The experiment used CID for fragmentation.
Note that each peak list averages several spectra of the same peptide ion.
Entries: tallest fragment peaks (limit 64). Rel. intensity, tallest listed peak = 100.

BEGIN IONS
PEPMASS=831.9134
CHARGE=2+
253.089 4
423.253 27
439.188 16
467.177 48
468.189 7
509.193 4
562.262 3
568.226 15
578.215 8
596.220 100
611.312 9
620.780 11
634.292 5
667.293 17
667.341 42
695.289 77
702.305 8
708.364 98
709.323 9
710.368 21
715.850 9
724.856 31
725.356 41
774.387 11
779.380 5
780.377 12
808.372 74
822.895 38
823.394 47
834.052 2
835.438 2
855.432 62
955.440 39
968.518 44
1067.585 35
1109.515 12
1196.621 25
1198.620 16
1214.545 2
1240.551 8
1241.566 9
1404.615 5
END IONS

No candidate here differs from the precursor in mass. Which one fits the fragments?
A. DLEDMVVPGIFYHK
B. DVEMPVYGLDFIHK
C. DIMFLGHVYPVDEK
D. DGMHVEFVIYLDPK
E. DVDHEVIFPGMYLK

DVDHEVIFPGMYLK, option E. The b and y ions that match come to 1 for A, 2 for B, 1 for C, 1 for D and 19 for E.

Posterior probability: 0.99
Assignments:
423.253: y3
611.312: y5
708.364: y6
855.432: y7
968.518: y8
1067.585: y9
1196.621: y10
667.341: y11 2+
724.856: y12 2+
774.387: y13 2+
467.177: b4
596.220: b5
695.289: b6
808.372: b7
955.440: b8
1109.515: b10
1240.551: b11
620.780: b11 2+
702.305: b12 2+
715.850: y12-H2O 2+
578.215: b5-H2O
439.188: a4
568.226: a5
667.293: a6
780.377: a7
822.895: prec-H2O 2+
823.394: prec-NH3 2+
253.089: int DH
562.262: int PGMYL
725.356: y12 2+ isotope
1241.566: b11 isotope